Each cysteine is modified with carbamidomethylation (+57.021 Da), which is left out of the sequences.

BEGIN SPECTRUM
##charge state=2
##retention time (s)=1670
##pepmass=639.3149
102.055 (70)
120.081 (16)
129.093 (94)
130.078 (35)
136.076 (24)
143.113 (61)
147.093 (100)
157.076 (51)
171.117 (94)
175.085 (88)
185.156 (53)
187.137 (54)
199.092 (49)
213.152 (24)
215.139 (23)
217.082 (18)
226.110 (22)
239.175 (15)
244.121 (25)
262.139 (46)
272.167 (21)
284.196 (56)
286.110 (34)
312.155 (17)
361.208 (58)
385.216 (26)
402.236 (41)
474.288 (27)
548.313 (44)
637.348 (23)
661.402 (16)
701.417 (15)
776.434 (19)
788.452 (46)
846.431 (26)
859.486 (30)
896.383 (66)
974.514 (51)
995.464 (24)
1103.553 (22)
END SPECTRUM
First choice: SSEDASNLIVDK
Reliability: confident
Runners-up: none
Modifications: none | Mass error: +0.4 ppm | Share of listed intensity explained: 22% | Bond coverage: 8 of 11 | Order not shown by the fragments: N7-L8, D11-K12
Fragment ions:
* 262.139 = y2
* 361.208 = y3
* 474.288 = y4
* 701.417 = y6
* 788.452 = y7
* 859.486 = y8
* 974.514 = y9
* 1103.553 = y10
* 102.055 = E immonium

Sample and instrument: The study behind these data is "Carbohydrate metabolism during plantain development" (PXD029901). The sample comes from Musa AAB Group. Lyophilized fruit pulp; phenol extraction with ammonium acetate precipitation; 20 µg protein trypsin digested, C18 spin column cleanup; Ultimate 3000 UPLC with Q Exactive Orbitrap; label-free quantification in Progenesis with Mascot search. Recorded for this sample: material: fruit pulp; extract: phenol extraction, ammonium acetate precipitation, tryptic digest. Protease used: trypsin. Note that the instrument was Q Exactive.